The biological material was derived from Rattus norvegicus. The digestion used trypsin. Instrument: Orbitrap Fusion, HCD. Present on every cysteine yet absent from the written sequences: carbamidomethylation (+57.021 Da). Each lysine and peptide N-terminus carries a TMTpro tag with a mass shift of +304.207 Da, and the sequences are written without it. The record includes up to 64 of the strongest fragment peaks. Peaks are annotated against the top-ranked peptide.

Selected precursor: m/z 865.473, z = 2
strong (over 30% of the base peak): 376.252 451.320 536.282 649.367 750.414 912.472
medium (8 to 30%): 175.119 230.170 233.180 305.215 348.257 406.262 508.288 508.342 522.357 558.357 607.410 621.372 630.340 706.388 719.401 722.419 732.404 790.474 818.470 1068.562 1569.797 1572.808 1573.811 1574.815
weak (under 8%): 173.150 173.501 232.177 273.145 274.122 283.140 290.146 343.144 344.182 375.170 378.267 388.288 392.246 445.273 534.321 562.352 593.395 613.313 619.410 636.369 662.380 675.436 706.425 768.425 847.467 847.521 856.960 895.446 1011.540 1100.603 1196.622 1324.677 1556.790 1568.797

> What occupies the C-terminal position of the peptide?
Residue: arginine (R).

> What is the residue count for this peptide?
It has 13 residues.

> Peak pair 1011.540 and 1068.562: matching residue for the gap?
The two peaks differ by 57.022; this matches glycine (G), residue mass 57.021.

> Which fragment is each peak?
y1 175.119, tag ion 305.215, a1 378.267, b1 406.262, b2 534.321, y5-17 613.313, y5 630.340, b3 662.380, b4 719.401, a5 790.474, b5 818.470, precursor-17^2+ 856.960, y8-17 895.446, y8 912.472, y9 1011.540, y10 1068.562, b8 1100.603, y11 1196.622, y12 1324.677

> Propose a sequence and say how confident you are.
TQQGVPGQPMNLR
How sure: high
Competing matches: -

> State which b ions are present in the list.
b1, b2, b3, b4, b5 and b8.

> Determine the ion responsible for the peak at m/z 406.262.
m/z 406.262 = b1; the first residue (T), charge 1+.

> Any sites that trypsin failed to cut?
Missed cleavages: none.

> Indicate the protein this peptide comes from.
Receptor-type tyrosine-protein phosphatase S (Ptprs, Q64605), residues 507 to 519 (not unique: other genes encoding it, 3).